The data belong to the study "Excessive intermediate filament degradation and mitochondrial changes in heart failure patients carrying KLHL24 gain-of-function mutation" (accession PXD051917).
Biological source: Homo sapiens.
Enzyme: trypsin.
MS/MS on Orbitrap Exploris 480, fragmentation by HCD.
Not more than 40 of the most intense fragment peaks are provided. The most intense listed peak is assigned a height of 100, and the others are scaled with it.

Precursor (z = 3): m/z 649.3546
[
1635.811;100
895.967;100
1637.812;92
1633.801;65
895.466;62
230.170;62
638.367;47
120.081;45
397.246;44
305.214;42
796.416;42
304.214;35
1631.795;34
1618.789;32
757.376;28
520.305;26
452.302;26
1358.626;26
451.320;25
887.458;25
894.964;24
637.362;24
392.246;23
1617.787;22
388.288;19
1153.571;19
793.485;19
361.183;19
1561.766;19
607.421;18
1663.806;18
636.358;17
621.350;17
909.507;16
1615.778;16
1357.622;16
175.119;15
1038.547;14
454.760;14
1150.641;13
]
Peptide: (tmtpro)-SQEFLEDADRK(tmtpro) (99%)
PTMs: a TMTpro tag on the N-terminus and a TMTpro tag on K11 | Monoisotopic mass: 1945.0402 Da | Mass error: +0.9 ppm | Intensity explained: 31% | From protein: Vascular cell adhesion protein 1 (VCAM1, P19320) | Protein's organism: Homo sapiens | Measured neutral mass: 1945.042 Da
Peak labels:
[
1635.811;100 (unknown)
895.967;100 (unknown)
1637.812;92 (unknown)
1633.801;65 (unknown)
895.466;62 (unknown)
230.170;62 (unknown)
638.367;47 (unknown)
120.081;45 (Imm-F)
397.246;44 (y4^2)
305.214;42 (tag ion)
796.416;42 (b4)
304.214;35 (y2^2)
1631.795;34 (unknown)
1618.789;32 (unknown)
757.376;28 (unknown)
520.305;26 (b2)
452.302;26 (unknown)
1358.626;26 (unknown)
451.320;25 (y1)
887.458;25 (unknown)
894.964;24 (unknown)
637.362;24 (unknown)
392.246;23 (b1)
1617.787;22 (unknown)
388.288;19 (unknown)
1153.571;19 (b7)
793.485;19 (y4)
361.183;19 (unknown)
1561.766;19 (unknown)
607.421;18 (y2)
1663.806;18 (unknown)
636.358;17 (unknown)
621.350;17 (a3)
909.507;16 (b5)
1615.778;16 (unknown)
1357.622;16 (unknown)
175.119;15 (unknown)
1038.547;14 (b6)
454.760;14 (y5^2)
1150.641;13 (y7)
]